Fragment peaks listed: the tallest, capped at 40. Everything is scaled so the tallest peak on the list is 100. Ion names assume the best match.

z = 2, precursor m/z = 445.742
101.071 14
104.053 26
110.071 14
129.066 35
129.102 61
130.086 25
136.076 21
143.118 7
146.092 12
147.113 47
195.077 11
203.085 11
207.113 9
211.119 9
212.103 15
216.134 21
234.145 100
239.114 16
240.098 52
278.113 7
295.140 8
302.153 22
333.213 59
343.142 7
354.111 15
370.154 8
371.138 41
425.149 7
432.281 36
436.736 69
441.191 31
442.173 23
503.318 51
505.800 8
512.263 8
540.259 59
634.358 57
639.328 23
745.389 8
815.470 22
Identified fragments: 234.145: y2; 436.736: prec-H2O++; 129.102: y1-H2O; 333.213: y3; 540.259: b5-H2O; 634.358: y6; 240.098: b2-NH3; 503.318: y5; 147.113: y1; 371.138: b3-NH3; 432.281: y4; 441.191: b4-H2O; 104.053: imm(M); 130.086: y1-NH3; 639.328: b6-H2O; 442.173: b4-NH3; 302.153: internal MAV; 216.134: y2-H2O; 239.114: b2-H2O; 101.071: a1; 203.085: internal MA; 745.389: y7-NH3; 370.154: b3-H2O
Match: QQMAVVSK (0.99)
Modifications: none | Theoretical neutral mass: 889.4691 Da | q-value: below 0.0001 | Protein's organism: Homo sapiens | Stretches of unproven order: none

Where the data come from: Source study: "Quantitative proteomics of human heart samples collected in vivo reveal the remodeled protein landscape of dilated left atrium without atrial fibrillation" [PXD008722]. Sample organism: Homo sapiens. Cleaved with trypsin. The instrument in this experiment was Q Exactive; ions were fragmented by HCD.